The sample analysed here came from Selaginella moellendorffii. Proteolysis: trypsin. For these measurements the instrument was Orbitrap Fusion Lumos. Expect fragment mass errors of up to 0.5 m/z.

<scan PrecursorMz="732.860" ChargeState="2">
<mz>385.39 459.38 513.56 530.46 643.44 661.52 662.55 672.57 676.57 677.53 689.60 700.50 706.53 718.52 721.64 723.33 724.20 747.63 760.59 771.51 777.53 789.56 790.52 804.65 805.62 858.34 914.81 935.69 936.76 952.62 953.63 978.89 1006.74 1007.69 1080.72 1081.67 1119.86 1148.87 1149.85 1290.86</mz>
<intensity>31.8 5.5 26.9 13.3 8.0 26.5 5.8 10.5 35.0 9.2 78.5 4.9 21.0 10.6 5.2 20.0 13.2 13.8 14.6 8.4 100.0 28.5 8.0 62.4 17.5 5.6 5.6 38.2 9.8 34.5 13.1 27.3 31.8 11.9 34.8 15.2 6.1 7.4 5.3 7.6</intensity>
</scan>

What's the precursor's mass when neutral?
In daltons, 1463.705, from (m/z − 1.00728) × 2.

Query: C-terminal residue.
R, that is, arginine.

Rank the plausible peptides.
DTEIAMGAYQPLR (secure, 99%)

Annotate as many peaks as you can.
385.39 (y3); 459.38 (b4); 513.56 (y4); 530.46 (b5); 643.44 (b6-H2O); 661.52 (b6); 662.55 (b6 iso1); 676.57 (y5); 677.53 (y5 iso1); 700.50 (b7-H2O); 718.52 (b7); 747.63 (y6); 771.51 (b8-H2O); 789.56 (b8); 790.52 (b8 iso1); 804.65 (y7); 805.62 (y7 iso1); 935.69 (y8); 936.76 (y8 iso1); 952.62 (b9); 953.63 (b9 iso1); 1006.74 (y9); 1007.69 (y9 iso1); 1080.72 (b10); 1081.67 (b10 iso1); 1119.86 (y10); 1290.86 (b12)

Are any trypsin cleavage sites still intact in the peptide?
Zero missed sites.

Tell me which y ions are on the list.
y3, y4, y5, y6, y7, y8, y9 and y10.

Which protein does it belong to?
Phospholipase D (SELMODRAFT_267774, D8RUM2), residues 687 to 699; number of other genes with the same peptide: 1.

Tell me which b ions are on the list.
b4, b5, b6, b7, b8, b9, b10 and b12.